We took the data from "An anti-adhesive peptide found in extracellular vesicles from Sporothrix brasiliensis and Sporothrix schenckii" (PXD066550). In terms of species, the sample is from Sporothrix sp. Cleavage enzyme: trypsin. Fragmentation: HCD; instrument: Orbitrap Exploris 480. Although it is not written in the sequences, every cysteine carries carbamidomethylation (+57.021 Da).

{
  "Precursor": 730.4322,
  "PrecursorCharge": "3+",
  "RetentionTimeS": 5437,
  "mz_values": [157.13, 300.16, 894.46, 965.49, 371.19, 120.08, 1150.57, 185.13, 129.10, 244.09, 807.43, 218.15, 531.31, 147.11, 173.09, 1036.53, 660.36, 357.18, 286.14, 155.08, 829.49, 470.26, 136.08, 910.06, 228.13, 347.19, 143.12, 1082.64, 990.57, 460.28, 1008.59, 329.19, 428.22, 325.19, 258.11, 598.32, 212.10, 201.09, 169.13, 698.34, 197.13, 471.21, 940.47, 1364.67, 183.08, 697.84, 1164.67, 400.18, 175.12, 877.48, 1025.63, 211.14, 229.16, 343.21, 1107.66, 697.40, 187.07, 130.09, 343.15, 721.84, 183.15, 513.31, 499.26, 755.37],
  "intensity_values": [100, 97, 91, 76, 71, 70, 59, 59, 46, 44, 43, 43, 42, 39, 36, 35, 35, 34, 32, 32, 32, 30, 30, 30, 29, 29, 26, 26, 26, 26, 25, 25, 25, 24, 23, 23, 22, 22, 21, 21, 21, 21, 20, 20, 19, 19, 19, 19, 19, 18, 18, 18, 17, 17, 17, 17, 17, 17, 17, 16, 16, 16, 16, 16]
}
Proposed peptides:
* EAGIATRPVLVGPVTFLHLAK, 0.90
Molecular formula: C102H169N27O26; Monoisotopic mass: 2188.2732 Da; Error: +0.7 ppm; Backbone bonds with an ion: 9 of 20; Neutral mass: 2188.275 Da
Interpreted peaks:
- b4, 371.19
- imm F, 120.08
- y1-H2O, 129.10
- y2, 218.15
- y1, 147.11
- a2, 173.09
- y7, 829.49
- y17++, 910.06
- y10, 1082.64
- b10-H2O, 990.57
- b10, 1008.59
- b3, 258.11
- b2, 201.09
- b2-H2O, 183.08
- b12, 1164.67
- b9-H2O, 877.48
- y9, 1025.63
- b11, 1107.66
- y1-NH3, 130.09
- y9++, 513.31